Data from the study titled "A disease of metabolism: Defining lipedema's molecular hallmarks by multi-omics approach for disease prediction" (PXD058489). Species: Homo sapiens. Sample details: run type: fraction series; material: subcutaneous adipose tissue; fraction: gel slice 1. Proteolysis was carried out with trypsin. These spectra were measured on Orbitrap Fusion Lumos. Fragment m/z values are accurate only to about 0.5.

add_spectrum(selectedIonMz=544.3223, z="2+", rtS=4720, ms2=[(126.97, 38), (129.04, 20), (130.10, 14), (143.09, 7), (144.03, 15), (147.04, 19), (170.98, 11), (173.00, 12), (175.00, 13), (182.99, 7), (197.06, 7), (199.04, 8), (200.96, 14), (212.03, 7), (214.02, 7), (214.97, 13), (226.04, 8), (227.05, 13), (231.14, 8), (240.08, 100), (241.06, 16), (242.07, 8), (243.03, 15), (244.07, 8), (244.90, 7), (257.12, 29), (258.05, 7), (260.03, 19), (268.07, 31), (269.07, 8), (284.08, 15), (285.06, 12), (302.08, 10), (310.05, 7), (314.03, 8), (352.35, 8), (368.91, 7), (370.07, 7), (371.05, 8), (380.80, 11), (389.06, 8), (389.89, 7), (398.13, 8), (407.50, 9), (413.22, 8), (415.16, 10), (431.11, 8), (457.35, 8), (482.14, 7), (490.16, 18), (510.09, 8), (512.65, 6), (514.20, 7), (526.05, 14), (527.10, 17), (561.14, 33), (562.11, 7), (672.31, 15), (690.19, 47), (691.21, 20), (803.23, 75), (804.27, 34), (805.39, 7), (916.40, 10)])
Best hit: GLLNYPRVR [98%]
Monoisotopic mass: 1086.6298 Da
Precursor error: +0.2 ppm
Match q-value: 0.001
From protein: Malonyl-CoA-acyl carrier protein transacylase, mitochondrial (MCAT, Q8IVS2)
Neutral mass: 1086.630 Da
Order taken from the database: G1-L2, P6-V8
Assigned peaks: a2 = 143.09 | b2 = 170.98 | y1 = 175.00 | b3 = 284.08 | a4 = 370.07 | b4 = 398.13 | b8^2 = 457.35 | y4-NH3 = 510.09 | y4 = 527.10 | b5 = 561.14 | b5+i = 562.11 | y5 = 690.19 | y5+i = 691.21 | y6 = 804.27 | y6+i = 805.39